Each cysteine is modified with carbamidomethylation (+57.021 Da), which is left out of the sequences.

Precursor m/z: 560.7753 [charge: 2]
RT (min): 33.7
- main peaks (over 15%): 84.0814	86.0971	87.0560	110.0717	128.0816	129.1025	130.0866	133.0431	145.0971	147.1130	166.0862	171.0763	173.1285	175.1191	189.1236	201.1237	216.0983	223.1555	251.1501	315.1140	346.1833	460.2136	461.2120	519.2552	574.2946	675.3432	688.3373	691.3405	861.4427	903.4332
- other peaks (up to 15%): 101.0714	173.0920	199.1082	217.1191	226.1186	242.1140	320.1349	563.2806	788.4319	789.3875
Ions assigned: 175.12 y1 +R, 519.26 y4 +EQS, 675.34 y6 +GV, 788.43 y7 +L, 173.09 b2 +AT, 315.11 b3-H2O, 145.10 a2, 86.10 imm. L/I, 101.07 imm. Q, 133.04 imm. C(cam)
Peptide matches:
#1 ATCLGVEQSR	near certain, 99%
Formula: C44H77N15O17S
Monoisotopic mass: 1119.5343 Da
Precursor mass error: +1.6 ppm
Share of listed intensity explained: 25%
Cleavages seen: 5 of 9
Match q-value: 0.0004
Protein match: Proton-coupled zinc antiporter SLC30A9, mitochondrial (slc-30a9, Q3V5J4)
Taxon: Caenorhabditis elegans
Precursor neutral mass: 1119.536 Da

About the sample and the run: Organisms in this study: Caenorhabditis elegans and Homo sapiens. Enzyme used for proteolysis: trypsin. Tandem mass spectra were obtained on Q Exactive HF by means of HCD fragmentation.